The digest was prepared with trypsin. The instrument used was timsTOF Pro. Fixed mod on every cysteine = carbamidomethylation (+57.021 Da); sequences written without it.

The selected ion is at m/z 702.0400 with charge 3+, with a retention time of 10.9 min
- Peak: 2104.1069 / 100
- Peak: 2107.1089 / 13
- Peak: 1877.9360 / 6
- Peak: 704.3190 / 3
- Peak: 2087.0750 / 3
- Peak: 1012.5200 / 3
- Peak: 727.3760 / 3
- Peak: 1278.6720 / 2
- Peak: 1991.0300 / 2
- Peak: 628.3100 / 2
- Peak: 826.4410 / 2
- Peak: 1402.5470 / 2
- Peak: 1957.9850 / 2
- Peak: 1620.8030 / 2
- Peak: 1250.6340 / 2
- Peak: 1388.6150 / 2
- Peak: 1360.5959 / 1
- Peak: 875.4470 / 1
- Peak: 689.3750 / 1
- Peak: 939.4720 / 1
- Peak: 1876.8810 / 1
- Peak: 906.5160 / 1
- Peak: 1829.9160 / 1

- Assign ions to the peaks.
  628.3100 (y5+), 727.3760 (y6+), 826.4410 (y7+), 1012.5200 (y8+), 1620.8030 (y13+), 1877.9360 (y15+), 939.4720 (y15++), 1991.0300 (y16+), 906.5160 (b8+), 1278.6720 (b10+), 689.3750 (b11++), 1829.9160 (b15+), 1957.9850 (b16+), 2104.1069 (parent+)

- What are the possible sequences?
    IIEKLDHGWWVVSHEQK: 99%

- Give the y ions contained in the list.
  y5, y6, y7, y8, y13, y15 and y16.

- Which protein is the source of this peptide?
  NAD-capped RNA hydrolase NudC (nudC, Q8X6X7), residues 4 to 20.

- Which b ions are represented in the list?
  b8, b10, b11, b15 and b16.